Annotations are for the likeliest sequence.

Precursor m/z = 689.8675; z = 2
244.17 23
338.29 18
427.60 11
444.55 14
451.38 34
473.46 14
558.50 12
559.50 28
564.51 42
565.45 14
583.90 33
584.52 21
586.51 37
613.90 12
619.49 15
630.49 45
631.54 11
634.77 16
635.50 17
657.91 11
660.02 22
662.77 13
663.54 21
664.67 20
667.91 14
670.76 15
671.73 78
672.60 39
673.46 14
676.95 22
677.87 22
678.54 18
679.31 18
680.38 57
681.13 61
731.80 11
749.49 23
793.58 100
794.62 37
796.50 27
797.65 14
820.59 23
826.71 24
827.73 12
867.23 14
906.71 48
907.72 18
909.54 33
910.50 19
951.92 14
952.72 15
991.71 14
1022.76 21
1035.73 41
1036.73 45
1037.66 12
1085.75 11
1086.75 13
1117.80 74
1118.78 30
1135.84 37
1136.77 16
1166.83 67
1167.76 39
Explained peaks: 444.55: y4 | 473.46: b4 | 558.50: a5 | 559.50: y5 | 583.90: y10 2+ | 586.51: b5 | 630.49: y6 | 631.54: y6 isotope | 681.13: parent-H2O 2+ | 749.49: b6 | 793.58: y7 | 794.62: y7 isotope | 820.59: b7 | 906.71: y8 | 907.72: y8 isotope | 1035.73: y9 | 1036.73: b9 | 1037.66: b9 isotope | 1135.84: b10 | 1136.77: b10 isotope | 1166.83: y10 | 1167.76: y10 isotope
Best match: IVMELYADTVPK (confidence 99%)
Matched intensity: 44%
Cleavages seen: 9 of 11
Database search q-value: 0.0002
Species: Selaginella moellendorffii
Measured neutral mass: 1377.720 Da

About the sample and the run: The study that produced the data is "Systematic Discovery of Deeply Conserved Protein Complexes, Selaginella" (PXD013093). Sample: Selaginella moellendorffii. Protease for the digest: trypsin. For these measurements the instrument was Orbitrap Fusion Lumos. Fragment m/z values are accurate only to about 0.5.